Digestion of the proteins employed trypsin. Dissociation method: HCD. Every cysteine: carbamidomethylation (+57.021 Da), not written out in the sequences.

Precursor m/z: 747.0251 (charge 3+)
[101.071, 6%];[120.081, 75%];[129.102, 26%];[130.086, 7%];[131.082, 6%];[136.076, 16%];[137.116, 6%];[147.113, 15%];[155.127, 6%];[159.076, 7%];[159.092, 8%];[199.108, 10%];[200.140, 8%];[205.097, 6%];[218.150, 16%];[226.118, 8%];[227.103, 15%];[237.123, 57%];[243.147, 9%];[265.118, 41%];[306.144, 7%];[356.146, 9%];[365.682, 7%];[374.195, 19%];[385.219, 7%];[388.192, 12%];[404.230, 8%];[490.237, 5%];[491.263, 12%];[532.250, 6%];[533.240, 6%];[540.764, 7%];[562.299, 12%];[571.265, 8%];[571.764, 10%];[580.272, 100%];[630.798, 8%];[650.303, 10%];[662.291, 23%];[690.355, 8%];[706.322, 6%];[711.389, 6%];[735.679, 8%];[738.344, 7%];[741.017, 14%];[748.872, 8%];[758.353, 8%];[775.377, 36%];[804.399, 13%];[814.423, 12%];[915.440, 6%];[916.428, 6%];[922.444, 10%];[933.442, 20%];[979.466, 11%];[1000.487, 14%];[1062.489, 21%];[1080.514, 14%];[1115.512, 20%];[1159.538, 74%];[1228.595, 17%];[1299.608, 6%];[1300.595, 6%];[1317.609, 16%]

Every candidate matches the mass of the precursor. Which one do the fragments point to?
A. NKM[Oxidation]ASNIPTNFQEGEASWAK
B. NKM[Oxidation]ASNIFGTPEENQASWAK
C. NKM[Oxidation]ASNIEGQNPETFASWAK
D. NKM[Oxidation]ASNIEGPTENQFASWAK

NKM[Oxidation]ASNIFGTPEENQASWAK, option B.

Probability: 99%
Peak labels:
| m/z | ion |
|---|---|
| 147.113 | y1 |
| 218.150 | y2 |
| 404.230 | y3 |
| 491.263 | y4 |
| 562.299 | y5 |
| 690.355 | y6 |
| 804.399 | y7 |
| 933.442 | y8 |
| 1062.489 | y9 |
| 1159.538 | y10 |
| 580.272 | y10++ |
| 630.798 | y11++ |
| 1317.609 | y12 |
| 243.147 | b2 |
| 662.291 | b6 |
| 775.377 | b7 |
| 388.192 | b7++ |
| 922.444 | b8 |
| 979.466 | b9 |
| 490.237 | b9++ |
| 1080.514 | b10 |
| 540.764 | b10++ |
| 129.102 | y1-H2O |
| 130.086 | y1-NH3 |
| 200.140 | y2-H2O |
| 915.440 | y8-H2O |
| 571.265 | y10-H2O++ |
| 571.764 | y10-NH3++ |
| 1299.608 | y12-H2O |
| 650.303 | y12-H2O++ |
| 226.118 | b2-NH3 |
| 758.353 | b7-NH3 |
| 532.250 | b10-NH3++ |
| 741.017 | p-H2O+++ |
| 131.082 | int AS-CO |
| 159.076 | int AS |
| 199.108 | int TP |
| 205.097 | int FG |
| 227.103 | int PE |
| 306.144 | int FGT |
| 356.146 | int PEE |
| 101.071 | immonium Q |
| 120.081 | immonium F |
| 159.092 | immonium W |